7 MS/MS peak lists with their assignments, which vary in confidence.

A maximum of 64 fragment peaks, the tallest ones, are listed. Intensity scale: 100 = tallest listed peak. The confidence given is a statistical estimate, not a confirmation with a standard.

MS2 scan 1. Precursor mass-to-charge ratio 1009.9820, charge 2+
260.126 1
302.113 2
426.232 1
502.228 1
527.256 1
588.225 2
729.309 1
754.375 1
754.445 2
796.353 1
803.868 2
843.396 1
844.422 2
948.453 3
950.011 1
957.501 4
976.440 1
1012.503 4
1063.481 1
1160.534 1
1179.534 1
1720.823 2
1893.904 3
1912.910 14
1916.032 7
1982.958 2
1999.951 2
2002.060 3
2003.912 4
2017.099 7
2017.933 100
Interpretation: DESGQALLAASHYASDEVR - 60%; alternatively another sequence or form - 40%
Matched peaks: 588.225 [b6] | 844.422 [y16^2+] | 976.440 [y8] | 1063.481 [y9]

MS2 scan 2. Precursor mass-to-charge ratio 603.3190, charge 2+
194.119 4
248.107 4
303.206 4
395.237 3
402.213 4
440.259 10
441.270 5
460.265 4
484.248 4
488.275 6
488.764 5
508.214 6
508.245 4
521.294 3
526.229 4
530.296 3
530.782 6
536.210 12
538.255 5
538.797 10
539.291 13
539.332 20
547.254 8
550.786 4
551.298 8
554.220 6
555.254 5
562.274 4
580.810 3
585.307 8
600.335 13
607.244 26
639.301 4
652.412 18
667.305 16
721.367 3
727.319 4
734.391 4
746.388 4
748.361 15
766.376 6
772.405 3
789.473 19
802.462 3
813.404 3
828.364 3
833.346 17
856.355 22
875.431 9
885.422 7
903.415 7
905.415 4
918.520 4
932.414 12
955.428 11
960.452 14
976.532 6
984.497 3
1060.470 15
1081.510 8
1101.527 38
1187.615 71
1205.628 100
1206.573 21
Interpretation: ETGEHLVH[Carbamidomethyl]VK - 50%; alternatively ETGEHLVHVK[Carbamidomethyl] - 20%; alternatively another sequence or form - 30%
Matched peaks (first sequence): 395.237 [y6^2+] | 440.259 [y3] | 488.275 [y8^2+] | 526.229 [a5] | 536.210 [b5-H2O] | 538.797 [y9^2+] | 539.332 [y4] | 554.220 [b5] | 652.412 [y5] | 667.305 [b6] | 748.361 [b7-H2O] | 766.376 [b7] | 789.473 [y6] | 918.520 [y7] | 960.452 [b8] | 1205.628 [parent]

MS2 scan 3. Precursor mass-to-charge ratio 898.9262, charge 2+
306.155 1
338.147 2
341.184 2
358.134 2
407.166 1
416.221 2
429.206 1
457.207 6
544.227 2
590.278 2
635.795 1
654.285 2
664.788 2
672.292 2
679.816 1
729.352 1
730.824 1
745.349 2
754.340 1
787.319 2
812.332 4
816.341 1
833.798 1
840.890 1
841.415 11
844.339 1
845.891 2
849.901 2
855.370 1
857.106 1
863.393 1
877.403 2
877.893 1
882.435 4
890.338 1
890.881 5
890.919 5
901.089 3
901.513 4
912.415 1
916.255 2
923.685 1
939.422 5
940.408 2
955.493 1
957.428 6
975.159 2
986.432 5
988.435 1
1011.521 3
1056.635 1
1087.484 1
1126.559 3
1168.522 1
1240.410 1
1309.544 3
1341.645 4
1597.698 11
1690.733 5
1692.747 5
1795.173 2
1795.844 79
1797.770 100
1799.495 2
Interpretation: [Carbamidomethyl]-GDQVSQNGLPAEQGSPR - 35%; alternatively another sequence or form - 65%
Matched peaks: 358.134 [b3] | 416.221 [y4] | 429.206 [a4] | 457.207 [b4] | 544.227 [b5] | 654.285 [b6-H2O] | 672.292 [b6] | 841.415 [y8] | 939.422 [b9-NH3] | 1011.521 [y10]

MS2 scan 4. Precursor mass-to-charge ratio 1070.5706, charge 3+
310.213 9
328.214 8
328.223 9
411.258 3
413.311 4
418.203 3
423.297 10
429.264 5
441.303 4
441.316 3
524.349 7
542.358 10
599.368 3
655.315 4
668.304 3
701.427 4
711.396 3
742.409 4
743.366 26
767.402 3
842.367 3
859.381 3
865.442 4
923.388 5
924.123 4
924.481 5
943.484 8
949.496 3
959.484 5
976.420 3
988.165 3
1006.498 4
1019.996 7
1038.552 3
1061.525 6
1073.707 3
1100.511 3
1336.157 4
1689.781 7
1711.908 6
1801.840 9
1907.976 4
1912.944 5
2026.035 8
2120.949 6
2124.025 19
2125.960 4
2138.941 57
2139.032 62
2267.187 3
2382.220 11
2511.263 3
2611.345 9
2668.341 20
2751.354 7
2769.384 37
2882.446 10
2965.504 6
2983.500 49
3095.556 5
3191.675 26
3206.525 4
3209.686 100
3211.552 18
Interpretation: IITITGTQDQIQNAQYLLQNSVK[Carbamidomethyl]QYSGK - 35%; alternatively another sequence or form - 65%
Matched peaks: 310.213 [b3-H2O] | 328.223 [b3] | 413.311 [a4] | 423.297 [b4-H2O] | 441.303 [b4] | 524.349 [b5-H2O] | 542.358 [b5] | 599.368 [b6] | 711.396 [y12^2+] | 767.402 [y6] | 949.496 [y16^2+] | 2026.035 [y17] | 2267.187 [y19] | 2382.220 [y20] | 2611.345 [y22] | 2668.341 [y23] | 2751.354 [y24-H2O] | 2769.384 [y24] | 2882.446 [y25] | 2965.504 [y26-H2O] | 2983.500 [y26] | 3209.686 [parent]

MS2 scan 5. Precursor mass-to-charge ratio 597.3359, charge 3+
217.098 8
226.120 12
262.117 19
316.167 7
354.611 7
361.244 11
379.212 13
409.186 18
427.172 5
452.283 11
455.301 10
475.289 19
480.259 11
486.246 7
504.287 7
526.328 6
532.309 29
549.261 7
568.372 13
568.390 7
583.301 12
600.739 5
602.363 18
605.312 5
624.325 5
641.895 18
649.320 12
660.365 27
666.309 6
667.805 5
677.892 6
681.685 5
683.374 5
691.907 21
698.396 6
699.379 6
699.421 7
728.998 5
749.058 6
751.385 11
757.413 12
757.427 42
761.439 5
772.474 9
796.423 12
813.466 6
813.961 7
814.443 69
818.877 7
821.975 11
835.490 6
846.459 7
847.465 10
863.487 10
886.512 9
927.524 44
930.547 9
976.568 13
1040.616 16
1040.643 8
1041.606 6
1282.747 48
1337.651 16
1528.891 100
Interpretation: FNFVGK[Carbamidomethyl]ILGPQGNTIK - 75%; alternatively another sequence or form - 25%
Matched peaks: 226.120 [internal PQ] | 262.117 [b2] | 361.244 [y3] | 379.212 [y7^2+] | 409.186 [b3] | 455.301 [internal VGK[Carbamidomethyl]I] | 475.289 [y4] | 532.309 [y5] | 660.365 [y6] | 757.427 [y7] | 796.423 [y8-H2O] | 813.466 [y15-NH3^2+] | 813.961 [y15-NH3^2+ 13C] | 814.443 [y8] | 821.975 [y15^2+] | 846.459 [b7-NH3] | 863.487 [b7] | 927.524 [y9] | 976.568 [b8] | 1040.616 [y10] | 1282.747 [y12] | 1528.891 [y14]

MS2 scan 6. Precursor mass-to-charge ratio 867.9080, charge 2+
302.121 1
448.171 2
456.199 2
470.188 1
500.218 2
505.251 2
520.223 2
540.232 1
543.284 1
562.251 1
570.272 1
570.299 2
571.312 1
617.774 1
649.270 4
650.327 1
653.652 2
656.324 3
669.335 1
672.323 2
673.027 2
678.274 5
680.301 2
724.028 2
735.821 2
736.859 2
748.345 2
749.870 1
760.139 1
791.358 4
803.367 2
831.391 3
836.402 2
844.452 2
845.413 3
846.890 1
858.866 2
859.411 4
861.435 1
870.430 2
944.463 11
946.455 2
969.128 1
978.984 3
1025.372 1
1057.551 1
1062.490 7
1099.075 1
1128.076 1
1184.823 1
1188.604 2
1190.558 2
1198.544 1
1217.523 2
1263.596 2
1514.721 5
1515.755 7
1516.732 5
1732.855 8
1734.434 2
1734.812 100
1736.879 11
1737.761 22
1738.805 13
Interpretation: [Carbamidomethyl]-YPSGSEIPVVEDEEK - 40%; alternatively another sequence or form - 60%
Matched peaks: 520.223 [y4] | 649.270 [y5] | 678.274 [b6] | 748.345 [y6] | 791.358 [b7] | 944.463 [y8] | 1057.551 [y9] | 1514.721 [y14] | 1734.812 [parent]

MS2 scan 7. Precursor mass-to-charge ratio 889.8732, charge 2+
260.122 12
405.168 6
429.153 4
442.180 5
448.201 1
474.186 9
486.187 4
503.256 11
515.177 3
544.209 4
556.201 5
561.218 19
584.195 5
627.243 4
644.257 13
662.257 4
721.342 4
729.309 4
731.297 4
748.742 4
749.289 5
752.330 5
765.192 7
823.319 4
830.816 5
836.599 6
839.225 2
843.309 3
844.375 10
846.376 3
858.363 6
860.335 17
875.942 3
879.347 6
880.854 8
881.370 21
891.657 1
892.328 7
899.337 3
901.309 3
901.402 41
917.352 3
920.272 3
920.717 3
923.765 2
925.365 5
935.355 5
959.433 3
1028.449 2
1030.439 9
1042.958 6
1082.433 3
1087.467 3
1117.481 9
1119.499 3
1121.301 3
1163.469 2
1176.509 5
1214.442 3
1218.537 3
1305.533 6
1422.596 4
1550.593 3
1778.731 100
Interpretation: [Carbamidomethyl]-TEADSTSEGPEDEAQR - 30%; alternatively another sequence or form - 70%
Matched peaks: 260.122 [a2] | 474.186 [b4] | 503.256 [y4] | 561.218 [b5] | 644.257 [b6-H2O] | 662.257 [b6] | 729.309 [y6-H2O] | 731.297 [b7-H2O] | 749.289 [b7] | 844.375 [y7] | 860.335 [b8-H2O] | 880.854 [parent-H2O^2+] | 881.370 [parent-NH3^2+] | 901.402 [y8] | 917.352 [b9-H2O] | 935.355 [b9] | 1030.439 [y9] | 1117.481 [y10] | 1218.537 [y11] | 1305.533 [y12] | 1778.731 [parent]

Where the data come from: Sample species: Mus musculus. Recorded for this sample: material: bone marrow myeloma cells; treatment: immunoprecipitation with anti-YBX1 antibody; extract: YBX1 immunoprecipitate, in-gel trypsin digest. Enzymatic digestion was performed using trypsin. Spectra were recorded on Q Exactive HF using CID fragmentation.